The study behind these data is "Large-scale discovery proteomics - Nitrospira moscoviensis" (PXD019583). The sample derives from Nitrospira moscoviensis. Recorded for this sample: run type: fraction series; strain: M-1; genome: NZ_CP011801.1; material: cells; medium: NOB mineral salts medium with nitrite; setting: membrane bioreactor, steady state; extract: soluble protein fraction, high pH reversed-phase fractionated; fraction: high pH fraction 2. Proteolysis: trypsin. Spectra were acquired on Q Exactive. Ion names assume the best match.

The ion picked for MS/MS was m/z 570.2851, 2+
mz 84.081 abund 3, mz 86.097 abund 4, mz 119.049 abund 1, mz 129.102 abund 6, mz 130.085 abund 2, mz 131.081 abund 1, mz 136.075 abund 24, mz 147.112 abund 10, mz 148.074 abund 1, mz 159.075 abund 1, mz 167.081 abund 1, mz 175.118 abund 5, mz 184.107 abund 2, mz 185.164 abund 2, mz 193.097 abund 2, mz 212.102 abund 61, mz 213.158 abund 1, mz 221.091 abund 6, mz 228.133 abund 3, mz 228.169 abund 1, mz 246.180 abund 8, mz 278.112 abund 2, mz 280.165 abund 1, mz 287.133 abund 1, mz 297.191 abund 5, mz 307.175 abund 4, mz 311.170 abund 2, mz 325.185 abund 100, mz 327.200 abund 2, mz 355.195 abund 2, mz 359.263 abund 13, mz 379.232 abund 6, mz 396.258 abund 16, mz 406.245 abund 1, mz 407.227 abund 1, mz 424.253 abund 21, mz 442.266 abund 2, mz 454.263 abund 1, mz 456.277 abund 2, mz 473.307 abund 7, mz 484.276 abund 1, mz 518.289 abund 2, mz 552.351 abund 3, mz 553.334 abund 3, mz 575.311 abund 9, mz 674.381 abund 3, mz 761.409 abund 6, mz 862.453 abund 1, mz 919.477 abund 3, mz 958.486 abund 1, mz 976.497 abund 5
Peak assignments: 175.12 -> y1 +R, 518.29 -> y4 +TIE, 575.31 -> y5 +G, 674.38 -> y6 +V, 761.41 -> y7 +S, 862.45 -> y8 +T, 919.48 -> y9 +G, 976.50 -> y10 +G, 221.09 -> b2 +YG, 278.11 -> b3 +G, 287.13 -> y2-17, 958.49 -> y10-18, 193.10 -> a2, 86.10 -> immonium L/I, 136.08 -> immonium Y
Peptide candidates:
1. YGGTSVGTIER [confident]
PTMs: none
Molecular formula: C48H78N14O18
Theoretical neutral mass: 1138.5619 Da
Share of listed intensity explained: 20%
Cleavages seen: 8 of 10
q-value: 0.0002
Protein: Aspartokinase (lysC, A0A0K2GIY5)
Observed mass: 1138.556 Da
Stretches of unproven order: T8-E10